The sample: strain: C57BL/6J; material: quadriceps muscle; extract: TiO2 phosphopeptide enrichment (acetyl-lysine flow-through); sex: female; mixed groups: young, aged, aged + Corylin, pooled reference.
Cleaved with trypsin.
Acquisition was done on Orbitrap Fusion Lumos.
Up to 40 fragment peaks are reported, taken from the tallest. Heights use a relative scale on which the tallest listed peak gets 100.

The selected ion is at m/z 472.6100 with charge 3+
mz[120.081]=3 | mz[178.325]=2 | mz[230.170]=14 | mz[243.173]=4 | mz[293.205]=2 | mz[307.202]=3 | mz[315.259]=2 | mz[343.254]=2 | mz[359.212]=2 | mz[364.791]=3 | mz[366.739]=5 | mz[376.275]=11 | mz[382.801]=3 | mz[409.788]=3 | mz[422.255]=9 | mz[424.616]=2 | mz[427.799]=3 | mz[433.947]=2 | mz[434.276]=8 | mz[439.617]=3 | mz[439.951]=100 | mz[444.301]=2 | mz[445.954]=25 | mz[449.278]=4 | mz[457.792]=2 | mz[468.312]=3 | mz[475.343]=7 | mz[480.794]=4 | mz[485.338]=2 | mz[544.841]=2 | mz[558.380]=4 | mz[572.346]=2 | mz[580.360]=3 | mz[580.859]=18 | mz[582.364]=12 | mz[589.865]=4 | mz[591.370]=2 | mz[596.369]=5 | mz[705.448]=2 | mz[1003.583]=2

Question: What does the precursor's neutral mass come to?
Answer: Using (m/z − 1.00728) × 3, the mass is 1414.808 Da.

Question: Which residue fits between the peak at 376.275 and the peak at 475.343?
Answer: For a gap of 99.068, the match is valine (V), with residue mass 99.068.

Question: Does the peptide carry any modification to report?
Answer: The answer is yes: a TMT 6/10/11-plex tag on the N-terminus, phosphorylation on T5 and a TMT 6/10/11-plex tag on K7.

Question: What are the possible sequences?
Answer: (+229.16)-VRQFT(+79.97)VK(+229.16)
Estimated confidence: 0.99

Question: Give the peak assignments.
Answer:
y1	376.275
y2	475.343
b2	485.338
b2++	243.173
b3++	307.202
y3-H3PO4	558.380
y4-H3PO4	705.448
b2-NH3	468.312
b3-NH3	596.369
b5-H3PO4++	422.255
precursor-H3PO4+++	439.951
immonium F	120.081
cleaved tag	230.170

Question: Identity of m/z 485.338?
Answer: Peak m/z 485.338 -> b2: the first 2 residues (VR), charge 1+.

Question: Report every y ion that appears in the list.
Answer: y1 and y2.